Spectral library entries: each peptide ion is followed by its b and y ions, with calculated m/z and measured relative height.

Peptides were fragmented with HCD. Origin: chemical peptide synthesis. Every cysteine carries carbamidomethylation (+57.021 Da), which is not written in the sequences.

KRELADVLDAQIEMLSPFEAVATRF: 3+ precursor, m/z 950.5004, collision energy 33
Mz 166.09; RelativeIntensity 6.0; assignment y1
Mz 322.19; RelativeIntensity 4.0; assignment y2
Mz 357.20; RelativeIntensity 7.0; assignment b6++
Mz 406.73; RelativeIntensity 8.0; assignment b7++
Mz 414.25; RelativeIntensity 3.0; assignment b3
Mz 423.24; RelativeIntensity 5.0; assignment y3
Mz 463.28; RelativeIntensity 8.0; assignment b8++
Mz 494.27; RelativeIntensity 15.0; assignment y4
Mz 519.27; RelativeIntensity 12.0; assignment y9++
Mz 520.79; RelativeIntensity 27.0; assignment b9++
Mz 527.33; RelativeIntensity 5.0; assignment b4
Mz 556.31; RelativeIntensity 18.0; assignment b10++
Mz 562.79; RelativeIntensity 5.0; assignment y10++
Mz 593.34; RelativeIntensity 15.0; assignment y5
Mz 620.34; RelativeIntensity 39.0; assignment b11++
Mz 664.38; RelativeIntensity 27.0; assignment y6
Mz 676.88; RelativeIntensity 20.0; assignment b12++
Mz 713.39; RelativeIntensity 28.0; assignment b6
Mz 741.40; RelativeIntensity 33.0; assignment b13++
Mz 793.42; RelativeIntensity 24.0; assignment y7
Mz 806.92; RelativeIntensity 13.0; assignment b14++
Mz 812.46; RelativeIntensity 15.0; assignment b7
Mz 925.55; RelativeIntensity 16.0; assignment b8
Mz 940.49; RelativeIntensity 17.0; assignment y8
Mz 1037.54; RelativeIntensity 100.0; assignment y9
Mz 1040.57; RelativeIntensity 29.0; assignment b9
Mz 1111.61; RelativeIntensity 19.0; assignment b10
Mz 1124.57; RelativeIntensity 82.0; assignment y10
Mz 1126.57; RelativeIntensity 8.0; assignment y20++
Mz 1237.66; RelativeIntensity 26.0; assignment y11
Mz 1239.67; RelativeIntensity 19.0; assignment b11
Mz 1368.70; RelativeIntensity 12.0; assignment y12
Mz 1497.74; RelativeIntensity 8.0; assignment y13

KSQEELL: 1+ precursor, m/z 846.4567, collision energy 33
Mz 132.10; RelativeIntensity 9.0; assignment y1
Mz 216.13; RelativeIntensity 23.0; assignment b2
Mz 245.19; RelativeIntensity 13.0; assignment y2
Mz 344.19; RelativeIntensity 43.0; assignment b3
Mz 374.23; RelativeIntensity 3.0; assignment y3
Mz 473.24; RelativeIntensity 51.0; assignment b4
Mz 503.27; RelativeIntensity 4.0; assignment y4
Mz 602.28; RelativeIntensity 96.0; assignment b5
Mz 631.33; RelativeIntensity 7.0; assignment y5
Mz 715.36; RelativeIntensity 100.0; assignment b6
Mz 718.36; RelativeIntensity 2.0; assignment y6

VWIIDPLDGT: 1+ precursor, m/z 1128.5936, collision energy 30
Mz 286.15; RelativeIntensity 100.0; assignment b2
Mz 399.24; RelativeIntensity 48.0; assignment b3
Mz 405.20; RelativeIntensity 4.0; assignment y4
Mz 502.25; RelativeIntensity 88.0; assignment y5
Mz 512.32; RelativeIntensity 4.0; assignment b4
Mz 617.28; RelativeIntensity 18.0; assignment y6
Mz 627.35; RelativeIntensity 6.0; assignment b5
Mz 724.40; RelativeIntensity 4.0; assignment b6

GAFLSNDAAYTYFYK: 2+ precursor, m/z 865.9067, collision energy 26
Mz 147.11; RelativeIntensity 9.0; assignment y1
Mz 276.13; RelativeIntensity 100.0; assignment b3
Mz 310.18; RelativeIntensity 17.0; assignment y2
Mz 389.22; RelativeIntensity 13.0; assignment b4
Mz 457.24; RelativeIntensity 22.0; assignment y3
Mz 476.25; RelativeIntensity 9.0; assignment b5
Mz 620.31; RelativeIntensity 17.0; assignment y4
Mz 721.36; RelativeIntensity 25.0; assignment y5
Mz 728.34; RelativeIntensity 4.0; assignment y12++
Mz 776.36; RelativeIntensity 2.0; assignment b8
Mz 801.88; RelativeIntensity 3.0; assignment y13++
Mz 847.39; RelativeIntensity 3.0; assignment b9
Mz 884.42; RelativeIntensity 29.0; assignment y6
Mz 955.46; RelativeIntensity 31.0; assignment y7
Mz 1010.46; RelativeIntensity 2.0; assignment b10
Mz 1026.49; RelativeIntensity 29.0; assignment y8
Mz 1111.51; RelativeIntensity 1.0; assignment b11
Mz 1141.52; RelativeIntensity 24.0; assignment y9
Mz 1255.56; RelativeIntensity 34.0; assignment y10
Mz 1342.59; RelativeIntensity 88.0; assignment y11
Mz 1455.68; RelativeIntensity 15.0; assignment y12

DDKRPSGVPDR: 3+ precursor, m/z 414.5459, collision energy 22
Mz 175.12; RelativeIntensity 38.3; assignment y1
Mz 194.10; RelativeIntensity 31.9; assignment y3++
Mz 231.06; RelativeIntensity 14.9; assignment b2
Mz 258.13; RelativeIntensity 4.3; assignment b4++
Mz 290.15; RelativeIntensity 2.1; assignment y2
Mz 350.17; RelativeIntensity 2.1; assignment b6++
Mz 364.19; RelativeIntensity 10.6; assignment y7++
Mz 378.69; RelativeIntensity 4.3; assignment b7++
Mz 387.20; RelativeIntensity 100.0; assignment y3
Mz 428.22; RelativeIntensity 42.5; assignment b8++
Mz 442.24; RelativeIntensity 25.5; assignment y8++
Mz 476.75; RelativeIntensity 4.3; assignment b9++
Mz 506.29; RelativeIntensity 85.1; assignment y9++
Mz 515.26; RelativeIntensity 6.4; assignment b4
Mz 534.26; RelativeIntensity 46.8; assignment b10++
Mz 543.29; RelativeIntensity 4.3; assignment y5
Mz 563.80; RelativeIntensity 17.0; assignment y10++
Mz 727.37; RelativeIntensity 4.3; assignment y7
Mz 756.36; RelativeIntensity 4.3; assignment b7
Mz 855.43; RelativeIntensity 12.8; assignment b8

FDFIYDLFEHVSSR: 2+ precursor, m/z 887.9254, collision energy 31
Mz 175.12; RelativeIntensity 5.0; assignment y1
Mz 262.15; RelativeIntensity 6.0; assignment y2
Mz 263.10; RelativeIntensity 56.0; assignment b2
Mz 349.18; RelativeIntensity 30.0; assignment y3
Mz 410.17; RelativeIntensity 100.0; assignment b3
Mz 431.21; RelativeIntensity 2.0; assignment y7++
Mz 448.25; RelativeIntensity 16.0; assignment y4
Mz 487.76; RelativeIntensity 4.0; assignment y8++
Mz 523.26; RelativeIntensity 17.0; assignment b4
Mz 545.27; RelativeIntensity 5.0; assignment y9++
Mz 585.31; RelativeIntensity 37.0; assignment y5
Mz 626.80; RelativeIntensity 23.0; assignment y10++
Mz 683.34; RelativeIntensity 12.0; assignment y11++
Mz 686.32; RelativeIntensity 3.0; assignment b5
Mz 714.35; RelativeIntensity 33.0; assignment y6
Mz 756.88; RelativeIntensity 22.0; assignment y12++
Mz 801.35; RelativeIntensity 8.0; assignment b6
Mz 814.39; RelativeIntensity 6.0; assignment y13++
Mz 861.42; RelativeIntensity 51.0; assignment y7
Mz 914.43; RelativeIntensity 4.0; assignment b7
Mz 974.51; RelativeIntensity 39.0; assignment y8
Mz 1061.50; RelativeIntensity 1.0; assignment b8
Mz 1089.53; RelativeIntensity 60.0; assignment y9
Mz 1252.60; RelativeIntensity 91.0; assignment y10
Mz 1327.60; RelativeIntensity 3.0; assignment b10
Mz 1365.68; RelativeIntensity 13.0; assignment y11
Mz 1426.67; RelativeIntensity 2.0; assignment b11
Mz 1512.75; RelativeIntensity 3.0; assignment y12

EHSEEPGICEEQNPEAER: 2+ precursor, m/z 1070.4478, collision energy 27
Mz 175.12; RelativeIntensity 8.0; assignment y1
Mz 267.11; RelativeIntensity 44.0; assignment b2
Mz 304.16; RelativeIntensity 4.0; assignment y2
Mz 354.14; RelativeIntensity 10.0; assignment b3
Mz 375.20; RelativeIntensity 8.0; assignment y3
Mz 483.18; RelativeIntensity 18.0; assignment b4
Mz 601.29; RelativeIntensity 31.0; assignment y5
Mz 612.23; RelativeIntensity 80.0; assignment b5
Mz 715.34; RelativeIntensity 12.0; assignment y6
Mz 764.84; RelativeIntensity 19.0; assignment y13++
Mz 766.30; RelativeIntensity 3.0; assignment b7
Mz 843.40; RelativeIntensity 8.0; assignment y7
Mz 879.38; RelativeIntensity 16.0; assignment b8
Mz 937.40; RelativeIntensity 6.0; assignment y16++
Mz 972.44; RelativeIntensity 8.0; assignment y8
Mz 1005.93; RelativeIntensity 8.0; assignment y17++
Mz 1039.41; RelativeIntensity 4.0; assignment b9
Mz 1101.48; RelativeIntensity 8.0; assignment y9
Mz 1168.46; RelativeIntensity 3.0; assignment b10
Mz 1261.51; RelativeIntensity 30.0; assignment y10
Mz 1297.50; RelativeIntensity 3.0; assignment b11
Mz 1374.60; RelativeIntensity 5.0; assignment y11
Mz 1425.56; RelativeIntensity 3.0; assignment b12
Mz 1431.62; RelativeIntensity 6.0; assignment y12
Mz 1528.67; RelativeIntensity 100.0; assignment y13
Mz 1539.60; RelativeIntensity 8.0; assignment b13
Mz 1657.71; RelativeIntensity 12.0; assignment y14
Mz 1765.70; RelativeIntensity 2.0; assignment b15
Mz 1786.75; RelativeIntensity 5.0; assignment y15
Mz 1873.79; RelativeIntensity 13.0; assignment y16
Mz 1965.78; RelativeIntensity 3.0; assignment b17

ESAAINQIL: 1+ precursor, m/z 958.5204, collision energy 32
Mz 132.10; RelativeIntensity 9.0; assignment y1
Mz 288.12; RelativeIntensity 53.0; assignment b3
Mz 359.16; RelativeIntensity 100.0; assignment b4
Mz 472.24; RelativeIntensity 52.0; assignment b5
Mz 586.28; RelativeIntensity 31.0; assignment b6
Mz 714.34; RelativeIntensity 61.0; assignment b7

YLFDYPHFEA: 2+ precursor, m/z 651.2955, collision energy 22
Mz 277.15; RelativeIntensity 56.0; assignment b2
Mz 424.22; RelativeIntensity 7.0; assignment b3
Mz 513.22; RelativeIntensity 8.0; assignment y8++
Mz 539.25; RelativeIntensity 5.0; assignment b4
Mz 569.76; RelativeIntensity 6.0; assignment y9++
Mz 600.28; RelativeIntensity 16.0; assignment y5
Mz 702.31; RelativeIntensity 5.0; assignment b5
Mz 763.34; RelativeIntensity 15.0; assignment y6
Mz 878.37; RelativeIntensity 26.0; assignment y7
Mz 1025.44; RelativeIntensity 100.0; assignment y8
Mz 1138.52; RelativeIntensity 7.0; assignment y9

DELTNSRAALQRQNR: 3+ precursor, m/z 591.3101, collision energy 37
Mz 175.12; RelativeIntensity 36.4; assignment y1
Mz 245.08; RelativeIntensity 100.0; assignment b2
Mz 358.16; RelativeIntensity 9.1; assignment b3
Mz 417.22; RelativeIntensity 13.6; assignment y3
Mz 478.77; RelativeIntensity 18.2; assignment y8++
Mz 657.36; RelativeIntensity 4.5; assignment y11++
Mz 678.35; RelativeIntensity 27.3; assignment b12++
Mz 707.88; RelativeIntensity 13.6; assignment y12++
Mz 742.38; RelativeIntensity 4.5; assignment b13++
Mz 764.43; RelativeIntensity 9.1; assignment y13++
Mz 799.41; RelativeIntensity 9.1; assignment b14++

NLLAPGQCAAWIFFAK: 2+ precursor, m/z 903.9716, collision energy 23
Mz 147.11; RelativeIntensity 1.0; assignment y1
Mz 228.13; RelativeIntensity 16.0; assignment b2
Mz 341.22; RelativeIntensity 34.0; assignment b3
Mz 365.22; RelativeIntensity 2.0; assignment y3
Mz 412.26; RelativeIntensity 30.0; assignment b4
Mz 512.29; RelativeIntensity 4.0; assignment y4
Mz 625.37; RelativeIntensity 3.0; assignment y5
Mz 698.35; RelativeIntensity 76.0; assignment y12++
Mz 733.87; RelativeIntensity 31.0; assignment y13++
Mz 790.41; RelativeIntensity 7.0; assignment y14++
Mz 811.45; RelativeIntensity 1.0; assignment y6
Mz 846.95; RelativeIntensity 2.0; assignment y15++
Mz 854.42; RelativeIntensity 1.0; assignment b8
Mz 953.52; RelativeIntensity 2.0; assignment y8
Mz 1113.56; RelativeIntensity 5.0; assignment y9
Mz 1182.57; RelativeIntensity 2.0; assignment b11
Mz 1241.61; RelativeIntensity 2.0; assignment y10
Mz 1295.66; RelativeIntensity 2.0; assignment b12
Mz 1298.64; RelativeIntensity 4.0; assignment y11
Mz 1395.69; RelativeIntensity 100.0; assignment y12
Mz 1466.72; RelativeIntensity 21.0; assignment y13
Mz 1579.81; RelativeIntensity 3.0; assignment y14